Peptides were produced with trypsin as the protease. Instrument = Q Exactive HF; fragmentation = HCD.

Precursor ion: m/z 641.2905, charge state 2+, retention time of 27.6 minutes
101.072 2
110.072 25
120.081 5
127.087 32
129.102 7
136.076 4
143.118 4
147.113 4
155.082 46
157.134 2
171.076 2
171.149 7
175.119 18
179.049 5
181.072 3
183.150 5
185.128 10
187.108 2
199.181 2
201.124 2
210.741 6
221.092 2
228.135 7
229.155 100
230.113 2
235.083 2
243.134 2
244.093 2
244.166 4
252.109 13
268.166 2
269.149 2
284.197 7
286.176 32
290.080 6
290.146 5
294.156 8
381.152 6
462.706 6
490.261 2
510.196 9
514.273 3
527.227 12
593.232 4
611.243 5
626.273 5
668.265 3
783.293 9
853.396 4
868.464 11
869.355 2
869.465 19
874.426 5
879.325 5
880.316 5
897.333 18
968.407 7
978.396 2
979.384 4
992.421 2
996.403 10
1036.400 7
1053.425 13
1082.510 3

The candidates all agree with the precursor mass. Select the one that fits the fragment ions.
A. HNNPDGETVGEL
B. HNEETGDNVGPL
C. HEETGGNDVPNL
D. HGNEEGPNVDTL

B, peptide HNEETGDNVGPL. Matched b and y ions by option: 1 for A, 11 for B, 1 for C and 0 for D.

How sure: 0.99
Peak labels:
110.072  immonium H
127.087  internal-GP-CO
155.082  internal-GP
229.155  y2
235.083  b2-NH3
244.093  internal-NE
252.109  b2
268.166  y3-H2O
286.176  y3
381.152  b3
510.196  b4
593.232  b5-H2O
611.243  b5
668.265  b6
783.293  b7
879.325  b8-H2O
880.316  b8-NH3
897.333  b8
968.407  a9
978.396  b9-H2O
979.384  b9-NH3
996.403  b9
1036.400  b10-NH3
1053.425  b10